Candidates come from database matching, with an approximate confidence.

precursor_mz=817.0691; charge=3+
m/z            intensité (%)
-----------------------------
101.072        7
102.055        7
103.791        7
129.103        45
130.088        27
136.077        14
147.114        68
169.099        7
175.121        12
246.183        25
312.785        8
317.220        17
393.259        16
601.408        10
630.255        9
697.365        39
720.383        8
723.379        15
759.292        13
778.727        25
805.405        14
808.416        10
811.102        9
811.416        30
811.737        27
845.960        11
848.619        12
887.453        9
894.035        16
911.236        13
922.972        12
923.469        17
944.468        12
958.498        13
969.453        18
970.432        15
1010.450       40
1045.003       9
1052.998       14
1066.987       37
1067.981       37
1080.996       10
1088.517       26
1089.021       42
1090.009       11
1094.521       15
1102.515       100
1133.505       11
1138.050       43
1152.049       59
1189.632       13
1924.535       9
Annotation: 147.114 (y1), 246.183 (y2), 317.220 (y3), 393.259 (y8++), 1189.632 (y12), 845.960 (y16++), 697.365 (y19+++), 778.727 (y21+++), 630.255 (b5), 759.292 (b6), 1010.450 (b18++), 1066.987 (b19++), 1102.515 (b20++), 1152.049 (b21++), 129.103 (y1-H2O), 130.088 (y1-NH3), 101.072 (immonium Q), 102.055 (immonium E), 136.077 (immonium Y)
Candidate peptides: {"DEDNREPLYQGMTDRAGALAVK": 0.90}
Modifications: none | Elemental formula: C102H165N31O37S | Precursor mass error: +6.2 ppm | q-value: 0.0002 | Protein match: Oligopeptidase F (DEACI_1797, A0A8S0WN92) | Location: 84-105 | Stretches of unproven order: E2-D3, N4-R5, P7-Q10, G11-D14, R15-A18

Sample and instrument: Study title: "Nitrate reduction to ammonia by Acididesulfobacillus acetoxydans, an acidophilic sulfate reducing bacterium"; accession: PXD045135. The sample derives from Acididesulfobacillus acetoxydans. Sample conditions: strain: DSM 29876; material: cells; medium: anoxic basal medium with glycerol and yeast extract; time: mid-exponential phase; treatment: sulfate as electron acceptor (20 mM sulfate). The proteins underwent trypsin digestion. Tandem mass spectra were obtained on Orbitrap Exploris 480 by means of HCD fragmentation.